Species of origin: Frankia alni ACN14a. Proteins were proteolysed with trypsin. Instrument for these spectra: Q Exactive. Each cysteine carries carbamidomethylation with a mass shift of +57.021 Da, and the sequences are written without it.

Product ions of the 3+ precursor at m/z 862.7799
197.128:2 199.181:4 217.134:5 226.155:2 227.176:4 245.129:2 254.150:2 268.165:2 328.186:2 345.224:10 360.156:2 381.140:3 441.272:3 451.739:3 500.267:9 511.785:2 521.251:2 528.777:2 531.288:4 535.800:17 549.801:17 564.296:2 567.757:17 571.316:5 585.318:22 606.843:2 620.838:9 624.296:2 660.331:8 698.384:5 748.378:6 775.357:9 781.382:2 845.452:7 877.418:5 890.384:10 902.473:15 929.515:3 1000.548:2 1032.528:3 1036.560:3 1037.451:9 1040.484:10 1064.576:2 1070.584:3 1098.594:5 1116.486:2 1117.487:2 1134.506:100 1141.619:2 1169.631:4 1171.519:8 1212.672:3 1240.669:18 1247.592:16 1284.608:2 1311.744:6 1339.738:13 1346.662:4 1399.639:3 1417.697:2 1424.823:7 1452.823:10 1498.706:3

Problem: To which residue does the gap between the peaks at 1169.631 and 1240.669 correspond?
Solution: The observed gap, 71.038, agrees with the residue mass of alanine (A), 71.037.

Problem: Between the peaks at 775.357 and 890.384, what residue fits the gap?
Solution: They sit 115.027 apart, and that matches aspartate (D) (residue mass 115.027).

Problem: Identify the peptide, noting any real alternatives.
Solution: VAREEIFGPVAAVIPFDDEADAVR
Conf.: 0.99

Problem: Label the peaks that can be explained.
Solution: 345.224 -> y3; 531.288 -> y5; 660.331 -> y6; 775.357 -> y7; 890.384 -> y8; 1037.451 -> y9; 1134.506 -> y10; 567.757 -> y10²⁺; 1247.592 -> y11; 624.296 -> y11²⁺; 1346.662 -> y12; 1417.697 -> y13; 698.384 -> b6; 845.452 -> b7; 902.473 -> b8; 451.739 -> b8²⁺; 500.267 -> b9²⁺; 1098.594 -> b10; 549.801 -> b10²⁺; 1169.631 -> b11; 585.318 -> b11²⁺; 1240.669 -> b12; 620.838 -> b12²⁺; 1339.738 -> b13; 1452.823 -> b14; 1116.486 -> y10-H2O; 1117.487 -> y10-NH3; 1212.672 -> a12; 1311.744 -> a13; 1424.823 -> a14; 197.128 -> int. PV; 217.134 -> int. PF-CO; 245.129 -> int. PF; 254.150 -> int. GPV; 268.165 -> int. PVA; 360.156 -> int. PFD
Looks chimeric with: LIVDLMYEGGISQMR, 2+, precursor 862.94. Ions: 227.176 -> b2; 441.272 -> b4; 521.251 -> y4; 748.378 -> y7; 877.418 -> y8; 1040.484 -> y9; 1171.519 -> y10; 1284.608 -> y11; 1399.639 -> y12; 1498.706 -> y13